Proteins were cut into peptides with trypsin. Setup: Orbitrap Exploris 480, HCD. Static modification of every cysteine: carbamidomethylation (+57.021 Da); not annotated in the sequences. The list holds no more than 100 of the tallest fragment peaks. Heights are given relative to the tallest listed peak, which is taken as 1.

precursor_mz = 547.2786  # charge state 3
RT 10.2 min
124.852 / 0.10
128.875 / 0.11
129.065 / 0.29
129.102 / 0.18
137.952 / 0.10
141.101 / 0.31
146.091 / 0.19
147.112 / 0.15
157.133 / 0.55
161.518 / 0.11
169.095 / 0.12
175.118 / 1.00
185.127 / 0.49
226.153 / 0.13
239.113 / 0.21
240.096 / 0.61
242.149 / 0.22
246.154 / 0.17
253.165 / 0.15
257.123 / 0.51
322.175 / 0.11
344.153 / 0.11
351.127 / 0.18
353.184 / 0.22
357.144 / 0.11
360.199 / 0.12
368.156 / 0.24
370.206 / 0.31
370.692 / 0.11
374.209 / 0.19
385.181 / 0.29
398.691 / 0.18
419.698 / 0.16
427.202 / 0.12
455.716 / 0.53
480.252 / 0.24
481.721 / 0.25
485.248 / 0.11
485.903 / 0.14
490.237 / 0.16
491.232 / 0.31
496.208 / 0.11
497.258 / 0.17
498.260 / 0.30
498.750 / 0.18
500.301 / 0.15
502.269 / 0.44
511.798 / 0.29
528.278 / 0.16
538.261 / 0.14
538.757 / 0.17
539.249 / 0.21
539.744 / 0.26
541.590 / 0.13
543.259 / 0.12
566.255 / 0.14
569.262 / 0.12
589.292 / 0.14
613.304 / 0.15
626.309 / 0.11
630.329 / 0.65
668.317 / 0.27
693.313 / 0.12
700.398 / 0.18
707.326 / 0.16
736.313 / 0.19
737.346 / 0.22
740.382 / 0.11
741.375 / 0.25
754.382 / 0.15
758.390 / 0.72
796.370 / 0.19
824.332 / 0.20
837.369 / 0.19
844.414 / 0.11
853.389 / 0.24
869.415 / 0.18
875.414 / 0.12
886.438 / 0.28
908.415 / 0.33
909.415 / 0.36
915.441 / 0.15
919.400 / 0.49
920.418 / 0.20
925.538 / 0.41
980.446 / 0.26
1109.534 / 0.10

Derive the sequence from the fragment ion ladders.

The precursor ion at m/z 547.2786 carries charge 3+, so its neutral mass is 1638.814 Da.

Beginning at water plus a proton (19.018), read the y ions from the C-terminus:
y1 175.118: +156.100 = R
y2 246.154: +71.036 = A
y3 374.209: +128.055 = Q
y4 502.269: +128.060 = Q
y5 630.329: +128.060 = Q
y6 758.390: +128.061 = Q
y7 886.438: +128.048 = Q
From the final y ion to the whole peptide (MH+): 753.38 = residues left unassigned

b ions, from the N-terminus, starting at a proton (1.007):
b2 257.123: +256.116 = possibly Q + Q
b3 370.206: +113.083 = L/I
b4 498.260: +128.054 = Q
b5 626.309: +128.049 = Q
b6 754.382: +128.073 = Q

These singly charged ions give only part of the sequence: [gap 256.116]LQQQQQQQQAR. Mass does not tell L from I, so L stands for either.

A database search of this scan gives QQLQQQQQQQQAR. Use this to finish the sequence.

Gap 256.116 -> QQ (256.117)
Calculated mass 1638.819 Da; observed 1638.814 Da.

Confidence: 0.99
Labelled peaks:
y1: 175.118
y6: 758.390
y5: 630.329
b2-17: 240.096
b2: 257.123
y4: 502.269
b3: 370.206
b4: 498.260
int QQQ: 385.181
y7: 886.438
b4-18: 480.252
b3-17: 353.184
b6-17: 737.346
b2-18: 239.113
y3: 374.209
y7-17: 869.415
y2: 246.154
y5-17: 613.304
b6: 754.382
precursor-17(3+): 541.590
b5: 626.309
y4-17: 485.248